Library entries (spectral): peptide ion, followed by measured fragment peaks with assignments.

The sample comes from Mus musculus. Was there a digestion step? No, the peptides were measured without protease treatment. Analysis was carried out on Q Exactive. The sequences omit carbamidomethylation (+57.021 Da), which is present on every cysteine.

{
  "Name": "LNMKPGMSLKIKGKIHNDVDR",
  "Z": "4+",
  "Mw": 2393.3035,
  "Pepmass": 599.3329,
  "ms2": [[104.053, 1, "immonium M"], [110.072, 2, "immonium H"], [120.081, 1], [129.102, 16], [136.076, 2], [155.081, 1, "int PG"], [175.119, 4, "y1"], [183.113, 2], [211.108, 2, "b2-NH3"], [228.134, 7, "b2"], [260.142, 2, "int MK"], [389.214, 2, "y3"], [504.242, 1, "y4"], [614.335, 2, "int PGMSLK"], [618.284, 4, "y5"], [727.416, 1], [755.340, 7, "y6"], [868.432, 3, "y7"], [1053.543, 6, "y9"], [1131.064, 1], [1181.635, 8, "y10"], [1247.684, 2], [1290.774, 2], [1294.722, 7, "y11"], [1422.813, 6, "y12"], [1435.749, 6], [1506.785, 5], [1535.911, 1, "y13"], [1617.821, 1], [1622.942, 4, "y14"], [1634.837, 1], [1733.918, 2], [1810.996, 6, "y16"], [1890.031, 2, "y17-H2O"], [1891.035, 3, "y17-NH3"], [1908.046, 60, "y17"], [2036.143, 11, "y18"], [2044.916, 4], [2061.945, 1], [2130.997, 2], [2157.992, 3], [2167.178, 5, "y19"], [2264.206, 2, "y20-NH3"], [2281.224, 9, "y20"], [2281.245, 4], [2306.120, 3], [2375.135, 4], [2376.268, 5], [2393.140, 100], [2396.301, 13]]
}
Confidence in the match: confident

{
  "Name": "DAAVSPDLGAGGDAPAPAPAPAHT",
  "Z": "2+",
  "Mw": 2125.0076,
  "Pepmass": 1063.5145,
  "ms2": [[110.071, 14, "immonium H"], [126.055, 12], [129.102, 7], [136.076, 6], [138.055, 31], [144.065, 8], [159.077, 7, "a2"], [168.064, 15], [171.113, 5, "int AV"], [176.020, 4], [178.053, 16], [185.092, 5, "int SP"], [186.076, 12], [187.107, 15, "int VS"], [204.086, 30], [210.025, 5], [213.086, 36, "int PD"], [226.119, 4], [239.113, 5, "y2-H2O"], [240.134, 4, "int APA"], [242.150, 4, "int AAV"], [256.128, 6], [258.108, 100, "b3"], [258.143, 10, "int AVS"], [260.038, 5], [274.101, 5], [300.117, 25, "int SPD"], [306.156, 8, "int PAH"], [316.113, 4], [326.170, 11, "int PDL"], [327.130, 11], [329.180, 15, "a4"], [337.187, 12, "int APAP"], [345.138, 17], [350.417, 4], [357.176, 43, "b4"], [366.138, 9], [373.134, 48], [383.193, 5, "int PDLG"], [385.208, 5], [399.188, 8, "int VSPD"], [407.203, 7, "y4-H2O"], [413.203, 10, "int SPDL"], [416.213, 5, "a5"], [425.213, 49, "y4"], [426.209, 4], [441.194, 10], [444.208, 26, "b5"], [449.178, 4], [452.214, 5], [454.226, 7, "int PDLGA"], [470.224, 7], [474.247, 7, "int PAPAH"], [496.250, 5, "y5"], [505.274, 4, "int PAPAPA"], [511.257, 4], [513.238, 15], [553.848, 4], [575.293, 5, "y6-H2O"], [583.305, 4], [593.302, 69, "y6"], [607.238, 22], [664.332, 5, "y7"], [683.292, 9], [684.285, 4], [723.311, 5], [732.274, 6], [735.864, 4, "y17++"], [754.326, 7], [761.396, 47, "y8"], [762.386, 12], [769.365, 8, "b8"], [770.336, 8], [823.345, 6], [832.427, 7, "y9"], [833.404, 5], [841.377, 6], [842.411, 12], [897.423, 8, "b10"], [898.114, 5], [922.423, 8], [929.481, 78, "y10"], [1000.517, 33, "y11"], [1001.507, 19], [1020.424, 8], [1023.516, 7], [1046.471, 5], [1115.529, 8, "y12"], [1172.537, 9], [1229.588, 42, "y14"], [1230.570, 19], [1300.609, 25, "y15"], [1357.633, 49, "y16"], [1411.986, 7], [1470.705, 21, "y17"], [1682.820, 98, "y19"], [1683.800, 31, "b20-H2O"], [1769.779, 16], [1769.826, 23, "y20"], [1770.805, 13]]
}
Confidence in the match: confident